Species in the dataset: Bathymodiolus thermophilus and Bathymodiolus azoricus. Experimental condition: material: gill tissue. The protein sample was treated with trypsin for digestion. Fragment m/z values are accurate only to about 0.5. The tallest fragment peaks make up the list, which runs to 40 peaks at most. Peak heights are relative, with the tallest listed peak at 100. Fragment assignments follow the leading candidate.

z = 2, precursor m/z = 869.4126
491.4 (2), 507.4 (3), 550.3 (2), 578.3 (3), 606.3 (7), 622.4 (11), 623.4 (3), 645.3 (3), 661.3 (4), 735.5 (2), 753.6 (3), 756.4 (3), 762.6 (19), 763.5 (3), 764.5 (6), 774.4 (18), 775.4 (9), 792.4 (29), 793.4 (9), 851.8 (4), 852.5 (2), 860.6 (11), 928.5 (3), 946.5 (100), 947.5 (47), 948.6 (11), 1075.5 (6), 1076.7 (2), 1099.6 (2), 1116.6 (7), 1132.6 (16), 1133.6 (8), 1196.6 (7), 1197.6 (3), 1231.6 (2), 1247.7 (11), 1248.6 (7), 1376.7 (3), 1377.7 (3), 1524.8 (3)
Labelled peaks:
507.4 → y_5
622.4 → y_6 +D
735.5 → y_7 +I
946.5 → y_9 +PN
1075.5 → y_10 +E
1132.6 → y_11 +G
1247.7 → y_12 +D
1376.7 → y_13 +E
762.6 → y_14(2+) +F
491.4 → b_4
606.3 → b_5 +D
792.4 → b_7 +GE
1116.6 → b_10 +PNI
1231.6 → b_11 +D
928.5 → y_9-H2O
645.3 → b_6-H2O
774.4 → b_7-H2O
1099.6 → b_10-NH3
578.3 → a_5
764.5 → a_7
860.6 → parent-H2O(2+)
623.4 → y_6 M+1
775.4 → b_7-H2O M+1
793.4 → b_7 M+1
947.5 → y_9 M+1
1076.7 → y_10 M+1
1133.6 → y_11 M+1
1248.6 → y_12 M+1
Peptide: LTFEDGEPNIDTSATK
Assignment confidence: 0.99
Mods: none | Intensity explained: 88% | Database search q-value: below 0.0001 | Neutral mass: 1736.811 Da | Residues whose order the peaks leave open: L1-T2, P8-N9, T12-K16